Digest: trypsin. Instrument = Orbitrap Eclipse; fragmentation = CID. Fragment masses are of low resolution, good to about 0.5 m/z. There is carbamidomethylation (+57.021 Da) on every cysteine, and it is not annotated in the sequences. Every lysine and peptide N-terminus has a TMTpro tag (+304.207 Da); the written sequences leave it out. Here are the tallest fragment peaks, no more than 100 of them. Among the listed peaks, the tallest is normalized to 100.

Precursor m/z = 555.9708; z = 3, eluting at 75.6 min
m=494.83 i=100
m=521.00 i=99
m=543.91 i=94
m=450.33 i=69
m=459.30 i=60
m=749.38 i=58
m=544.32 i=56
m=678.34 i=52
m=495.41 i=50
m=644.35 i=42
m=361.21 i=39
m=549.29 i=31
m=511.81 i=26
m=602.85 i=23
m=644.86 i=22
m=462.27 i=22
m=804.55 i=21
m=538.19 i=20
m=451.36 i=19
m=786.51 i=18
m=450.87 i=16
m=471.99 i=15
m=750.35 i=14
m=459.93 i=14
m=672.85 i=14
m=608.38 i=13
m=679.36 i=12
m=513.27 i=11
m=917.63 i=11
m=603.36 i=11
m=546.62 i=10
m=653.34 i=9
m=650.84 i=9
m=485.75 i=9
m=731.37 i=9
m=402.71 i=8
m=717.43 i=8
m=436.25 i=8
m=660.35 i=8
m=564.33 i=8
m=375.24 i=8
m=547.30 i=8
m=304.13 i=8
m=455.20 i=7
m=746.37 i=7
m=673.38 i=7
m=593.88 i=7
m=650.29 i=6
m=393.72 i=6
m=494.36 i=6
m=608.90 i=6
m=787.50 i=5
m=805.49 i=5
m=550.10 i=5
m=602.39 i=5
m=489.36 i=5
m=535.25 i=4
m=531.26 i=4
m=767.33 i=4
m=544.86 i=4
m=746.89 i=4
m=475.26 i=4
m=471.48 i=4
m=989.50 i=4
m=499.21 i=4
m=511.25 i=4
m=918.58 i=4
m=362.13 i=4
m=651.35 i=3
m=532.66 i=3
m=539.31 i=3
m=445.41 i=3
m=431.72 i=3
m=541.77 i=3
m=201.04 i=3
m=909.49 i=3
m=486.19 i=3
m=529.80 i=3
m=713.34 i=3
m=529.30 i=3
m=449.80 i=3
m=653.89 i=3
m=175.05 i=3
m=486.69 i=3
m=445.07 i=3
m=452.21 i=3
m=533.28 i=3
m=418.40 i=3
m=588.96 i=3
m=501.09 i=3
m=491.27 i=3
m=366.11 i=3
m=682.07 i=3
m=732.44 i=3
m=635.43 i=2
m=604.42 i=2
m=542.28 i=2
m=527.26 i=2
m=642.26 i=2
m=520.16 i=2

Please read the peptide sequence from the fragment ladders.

Precursor (3+) at m/z 555.9708: neutral mass 1664.891 Da.

y series | from C-terminus | start H2O + H+ (19.018):
y2 304.13: +285.11 = tentatively E + R, or V + W, order unknown
y3 361.21: +57.08 = G
y4 462.27: +101.06 = T
y5 549.29: +87.02 = S
y6 678.34: +129.05 = E
y7 749.38: +71.04 = A
From the last y ion to the whole peptide (MH+): 916.52 = an unread stretch

b ladder as read from the N-terminus, with a proton (1.007) as the base:
b1 418.40: +417.39 = L/I with the terminal +304.21
b2 489.36: +70.96 = A
b3 602.39: +113.03 = L/I
b4 717.43: +115.04 = D
b5 804.55: +87.12 = S
b6 917.63: +113.08 = L/I

These singly charged ions give only part of the sequence: LALDSLAESTG[285.11]. Any L could be I.

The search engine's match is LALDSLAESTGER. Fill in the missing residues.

- ER: calculated 285.144, observed 285.11
Total: 1664.891 Da calculated, 1664.891 Da from the precursor.

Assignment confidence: 99%
Fragment matches: 304.13 y2 | 361.21 y3 | 362.13 y3+i | 375.24 y7²⁺ | 418.40 b1 | 431.72 y8²⁺ | 450.33 b6-H2O²⁺ | 459.30 b6²⁺ | 462.27 y4 | 475.26 y9²⁺ | 489.36 b2 | 494.83 b7²⁺ | 531.26 y5-H2O | 549.29 y5 | 550.10 y5+i | 602.39 b3 | 602.85 b9²⁺ | 644.35 b10-H2O²⁺ | 653.34 b10²⁺ | 660.35 y6-H2O | 678.34 y6 | 679.36 y6+i | 717.43 b4 | 731.37 y7-H2O | 732.44 y7-H2O+i | 749.38 y7 | 750.35 y7+i | 786.51 b5-H2O | 787.50 b5-H2O+i | 804.55 b5 | 805.49 b5+i | 917.63 b6 | 918.58 b6+i